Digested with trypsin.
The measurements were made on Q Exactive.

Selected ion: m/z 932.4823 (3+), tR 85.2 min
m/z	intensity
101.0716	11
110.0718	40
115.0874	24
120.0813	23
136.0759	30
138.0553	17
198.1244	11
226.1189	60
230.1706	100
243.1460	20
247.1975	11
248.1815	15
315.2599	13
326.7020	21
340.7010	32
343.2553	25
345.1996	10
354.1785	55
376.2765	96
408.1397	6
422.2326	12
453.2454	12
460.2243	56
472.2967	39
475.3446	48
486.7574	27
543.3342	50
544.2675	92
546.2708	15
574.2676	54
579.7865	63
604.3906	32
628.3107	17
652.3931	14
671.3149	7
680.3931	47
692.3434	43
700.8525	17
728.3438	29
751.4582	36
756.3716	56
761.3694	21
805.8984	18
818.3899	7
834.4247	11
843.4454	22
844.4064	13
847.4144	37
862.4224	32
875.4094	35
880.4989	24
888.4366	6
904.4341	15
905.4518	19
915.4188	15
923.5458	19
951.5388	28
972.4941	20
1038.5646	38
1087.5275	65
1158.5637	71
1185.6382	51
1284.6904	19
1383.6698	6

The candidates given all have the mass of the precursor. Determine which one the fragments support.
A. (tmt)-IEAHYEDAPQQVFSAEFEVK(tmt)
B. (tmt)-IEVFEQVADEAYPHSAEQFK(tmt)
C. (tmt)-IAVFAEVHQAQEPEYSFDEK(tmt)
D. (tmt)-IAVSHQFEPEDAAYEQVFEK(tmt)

A, sequence (tmt)-IEAHYEDAPQQVFSAEFEVK(tmt).

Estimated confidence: very high
Fragment assignments: 101.0716 [Imm-Q], 110.0718 [Imm-H], 120.0813 [Imm-F], 136.0759 [Imm-Y], 198.1244 [internal-PQ-CO], 226.1189 [internal-PQ], 230.1706 [cleaved tag], 315.2599 [a1+], 340.7010 [b4++], 343.2553 [b1+], 354.1785 [internal-PQQ], 376.2765 [y1+], 408.1397 [internal-YED], 422.2326 [b5++], 453.2454 [internal-PQQV], 472.2967 [b2+], 475.3446 [y2+], 486.7574 [b6++], 543.3342 [b3+], 544.2675 [b7++], 579.7865 [b8++], 604.3906 [y3+], 628.3107 [b9++], 680.3931 [b4+], 692.3434 [b10++], 751.4582 [y4+], 756.3716 [b11++], 805.8984 [b12++], 880.4989 [y5+], 951.5388 [y6+], 972.4941 [b6+], 1038.5646 [y7+], 1087.5275 [b7+], 1158.5637 [b8+], 1185.6382 [y8+], 1383.6698 [b10+]